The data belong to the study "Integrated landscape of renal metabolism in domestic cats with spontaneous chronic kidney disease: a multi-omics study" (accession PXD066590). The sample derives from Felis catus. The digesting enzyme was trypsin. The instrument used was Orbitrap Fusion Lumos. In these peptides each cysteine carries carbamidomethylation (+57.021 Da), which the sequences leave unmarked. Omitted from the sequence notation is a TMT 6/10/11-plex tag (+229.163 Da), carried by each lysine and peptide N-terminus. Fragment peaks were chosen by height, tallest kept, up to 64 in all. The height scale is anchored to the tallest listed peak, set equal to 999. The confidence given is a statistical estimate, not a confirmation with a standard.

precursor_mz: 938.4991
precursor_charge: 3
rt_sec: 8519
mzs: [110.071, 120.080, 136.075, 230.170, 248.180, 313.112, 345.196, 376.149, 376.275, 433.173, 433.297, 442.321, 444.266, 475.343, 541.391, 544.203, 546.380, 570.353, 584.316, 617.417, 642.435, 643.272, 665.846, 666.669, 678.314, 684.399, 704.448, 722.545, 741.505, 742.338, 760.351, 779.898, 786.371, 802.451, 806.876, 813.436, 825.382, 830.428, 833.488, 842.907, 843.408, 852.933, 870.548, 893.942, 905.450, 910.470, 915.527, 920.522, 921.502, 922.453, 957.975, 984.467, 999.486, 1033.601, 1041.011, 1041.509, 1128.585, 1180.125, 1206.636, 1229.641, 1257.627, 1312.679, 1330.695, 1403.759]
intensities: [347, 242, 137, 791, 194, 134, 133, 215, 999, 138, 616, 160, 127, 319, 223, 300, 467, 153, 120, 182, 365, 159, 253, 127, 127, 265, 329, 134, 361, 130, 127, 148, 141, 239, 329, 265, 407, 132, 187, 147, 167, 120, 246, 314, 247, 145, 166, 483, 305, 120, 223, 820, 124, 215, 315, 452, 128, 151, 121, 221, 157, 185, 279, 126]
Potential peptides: {"VLVTVEEDDTILEESVENHGK": "99%"}
Modified residues: only the fixed ones; Chemical formula: C116[13C]8H203N27[15N]2O44; Monoisotopic mass: 2812.4748 Da; Precursor error: +0.2 ppm; Share of listed intensity explained: 36%; Cleavages seen: 14 of 20; Protein match: AFP-like domain-containing protein (NANS, A0ABI7WSV0); Organism: Felis catus; Measured neutral mass: 2812.475 Da; Order taken from the database: V1-L2, E7-D9, E14-V16
Peak annotations: H immonium (110.071), whole tag (230.170), y1 (376.275), y2 (433.297), b2 (442.321), b3 (541.391), y3 (570.353), b4 (642.435), y4 (684.399), b5 (741.505), y5 (813.436), b6 (870.548), y8 (1128.585), b9 (1229.641), y9 (1257.627), b10-H2O (1312.679), b10 (1330.695)